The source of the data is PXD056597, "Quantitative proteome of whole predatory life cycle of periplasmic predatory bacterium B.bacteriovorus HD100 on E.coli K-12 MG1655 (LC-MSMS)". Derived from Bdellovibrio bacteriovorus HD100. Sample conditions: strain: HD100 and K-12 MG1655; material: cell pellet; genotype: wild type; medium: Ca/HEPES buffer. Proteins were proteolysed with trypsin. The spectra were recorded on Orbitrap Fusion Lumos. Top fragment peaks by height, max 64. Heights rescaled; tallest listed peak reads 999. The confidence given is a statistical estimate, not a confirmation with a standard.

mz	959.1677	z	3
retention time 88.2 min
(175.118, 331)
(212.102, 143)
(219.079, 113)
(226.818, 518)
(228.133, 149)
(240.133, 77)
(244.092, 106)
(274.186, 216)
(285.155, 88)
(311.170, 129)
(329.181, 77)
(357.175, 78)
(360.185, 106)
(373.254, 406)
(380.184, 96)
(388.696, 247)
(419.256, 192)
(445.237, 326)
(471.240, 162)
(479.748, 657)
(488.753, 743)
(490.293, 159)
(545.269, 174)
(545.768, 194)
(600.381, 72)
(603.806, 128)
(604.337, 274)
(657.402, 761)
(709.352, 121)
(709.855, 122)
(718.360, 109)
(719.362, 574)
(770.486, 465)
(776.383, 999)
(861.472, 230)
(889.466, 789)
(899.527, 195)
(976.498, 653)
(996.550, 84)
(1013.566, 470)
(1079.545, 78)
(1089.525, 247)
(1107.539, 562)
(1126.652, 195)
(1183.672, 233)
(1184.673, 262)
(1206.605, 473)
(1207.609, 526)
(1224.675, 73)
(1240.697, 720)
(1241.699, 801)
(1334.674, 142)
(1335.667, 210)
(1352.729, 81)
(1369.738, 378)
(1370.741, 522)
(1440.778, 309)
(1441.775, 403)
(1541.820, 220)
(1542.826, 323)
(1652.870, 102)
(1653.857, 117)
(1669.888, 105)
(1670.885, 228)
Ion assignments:
ion	m/z
y1 +R	175.118
y2 +V	274.186
y3 +V	373.254
y5 +NI	600.381
y6 +G	657.402
y7 +I	770.486
y8 +E	899.527
y9 +N	1013.566
y10 +L	1126.652
y11 +G	1183.672
y12 +G	1240.697
y13 +E	1369.738
y14 +A	1440.778
y15 +T	1541.820
y16 +Q	1669.888
b1 +[TMTpro]-N	419.256
b2 +A	490.293
b3 +N	604.337
b4 +D	719.362
b5 +G	776.383
b6 +I	889.466
b7 +S	976.498
b8 +M	1107.539
b9 +V	1206.605
b10 +Q	1334.674
y9-NH3	996.550
b8-H2O	1089.525
a6	861.472
a8	1079.545
internal SM	219.079
internal VQ	228.133
internal NE	244.092
internal GLN	285.155
internal VQT-H2O	311.170
internal VQT	329.181
internal LNE	357.175
y11 isotope	1184.673
b9 isotope	1207.609
y12 isotope	1241.699
b10 isotope	1335.667
y13 isotope	1370.741
y14 isotope	1441.775
y15 isotope	1542.826
Peptide call: [TMTpro]-NANDGISMVQTAEGGLNEIGNIVVR
Match confidence: very strong, 99%
Mods: a TMTpro tag on the N-terminus; Calculated mass: 2874.4830 Da; Precursor error: -0.6 ppm; Explained intensity: 76%; Backbone bonds with an ion: 23 of 24; Observed mass: 2874.481 Da; Residues whose order the peaks leave open: N21-I22